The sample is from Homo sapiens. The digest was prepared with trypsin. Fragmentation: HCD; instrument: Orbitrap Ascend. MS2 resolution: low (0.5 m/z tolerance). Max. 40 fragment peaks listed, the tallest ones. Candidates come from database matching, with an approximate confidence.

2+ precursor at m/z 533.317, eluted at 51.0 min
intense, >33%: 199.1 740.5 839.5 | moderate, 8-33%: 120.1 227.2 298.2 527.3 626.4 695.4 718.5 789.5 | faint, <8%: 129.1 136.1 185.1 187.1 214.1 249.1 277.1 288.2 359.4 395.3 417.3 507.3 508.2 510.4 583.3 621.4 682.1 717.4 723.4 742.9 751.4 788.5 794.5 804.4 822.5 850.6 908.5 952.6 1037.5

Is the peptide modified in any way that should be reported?
Yes (a heavy SILAC label on R9).

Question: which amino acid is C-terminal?
Arginine, written R.

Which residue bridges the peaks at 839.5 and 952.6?
Gap of 113.1 observed, consistent with residue mass 113.1 for leucine or isoleucine (L/I).

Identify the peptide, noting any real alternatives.
LIVNVNDLR[+10.0083]
ID confidence: 99%

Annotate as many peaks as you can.
- 185.1: y1 +R[+10.0083]
- 527.3: y4 +NDL
- 626.4: y5 +V
- 740.5: y6 +N
- 839.5: y7 +V
- 952.6: y8 +I
- 227.2: b2 +LI
- 395.3: y3-H2O
- 723.4: y6-NH3
- 822.5: y7-NH3
- 751.4: b7-NH3
- 199.1: a2
- 298.2: y2 or a3